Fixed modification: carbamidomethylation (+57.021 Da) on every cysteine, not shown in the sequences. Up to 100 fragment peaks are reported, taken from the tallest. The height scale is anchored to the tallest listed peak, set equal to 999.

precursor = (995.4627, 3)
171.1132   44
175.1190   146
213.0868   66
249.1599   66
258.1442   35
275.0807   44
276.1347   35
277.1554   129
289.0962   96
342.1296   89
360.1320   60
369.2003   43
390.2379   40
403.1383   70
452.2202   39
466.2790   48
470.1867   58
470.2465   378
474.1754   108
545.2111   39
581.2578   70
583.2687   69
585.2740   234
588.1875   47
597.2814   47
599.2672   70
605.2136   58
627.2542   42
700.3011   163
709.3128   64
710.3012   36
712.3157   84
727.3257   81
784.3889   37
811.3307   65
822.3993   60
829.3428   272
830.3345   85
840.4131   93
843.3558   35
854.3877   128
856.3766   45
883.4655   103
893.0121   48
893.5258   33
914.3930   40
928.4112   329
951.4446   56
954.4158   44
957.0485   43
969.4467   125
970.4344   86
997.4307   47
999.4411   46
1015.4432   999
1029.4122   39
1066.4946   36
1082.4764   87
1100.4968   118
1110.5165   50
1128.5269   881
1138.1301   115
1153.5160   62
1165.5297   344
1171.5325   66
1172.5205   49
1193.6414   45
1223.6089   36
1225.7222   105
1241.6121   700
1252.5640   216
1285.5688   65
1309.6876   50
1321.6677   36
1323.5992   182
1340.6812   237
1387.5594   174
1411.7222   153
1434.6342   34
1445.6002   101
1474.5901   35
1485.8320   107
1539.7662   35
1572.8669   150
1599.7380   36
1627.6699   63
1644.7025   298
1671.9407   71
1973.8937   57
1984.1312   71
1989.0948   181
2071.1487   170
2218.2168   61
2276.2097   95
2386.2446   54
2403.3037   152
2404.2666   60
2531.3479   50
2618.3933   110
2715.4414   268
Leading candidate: LGSPDEQLEMANCQAVILSVEDDTGHR (99%)
Formula: C122H198N36O47S2; Share of listed intensity explained: 61%; Bonds covered: 22 of 26; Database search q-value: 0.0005
Ions assigned: 175.1190 y1+, 369.2003 y3+, 470.2465 y4+, 585.2740 y5+, 700.3011 y6+, 829.3428 y7+, 928.4112 y8+, 1015.4432 y9+, 1128.5269 y10+, 1241.6121 y11+, 1340.6812 y12+, 1411.7222 y13+, 1539.7662 y14+, 171.1132 b2+, 258.1442 b3+, 599.2672 b6+, 727.3257 b7+, 840.4131 b8+, 969.4467 b9+, 1100.4968 b10+, 1171.5325 b11+, 1285.5688 b12+, 1445.6002 b13+, 1644.7025 b15+, 811.3307 y7-H2O+, 997.4307 y9-H2O+, 1110.5165 y10-H2O+, 1223.6089 y11-H2O+, 581.2578 b6-H2O+, 709.3128 b7-H2O+, 710.3012 b7-NH3+, 822.3993 b8-H2O+, 951.4446 b9-H2O+, 1082.4764 b10-H2O+, 1153.5160 b11-H2O+, 1627.6699 b15-NH3+, 213.0868 internal PD, 275.0807 internal NC, 289.0962 internal CQ, 342.1296 internal PDE, 360.1320 internal CQA, 403.1383 internal NCQ, 470.1867 internal PDEQ, 474.1754 internal ANCQ, 583.2687 internal PDEQL, 712.3157 internal PDEQLE

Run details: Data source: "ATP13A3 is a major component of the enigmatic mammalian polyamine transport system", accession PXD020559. The biological material was derived from Cricetulus griseus. Sample conditions: strain: CHO cells; material: cells; extract: membrane fraction. Proteolysis: trypsin. Instrument used: Q Exactive HF. Fragment m/z values are singly charged equivalents where a charge could be assigned, and as recorded otherwise.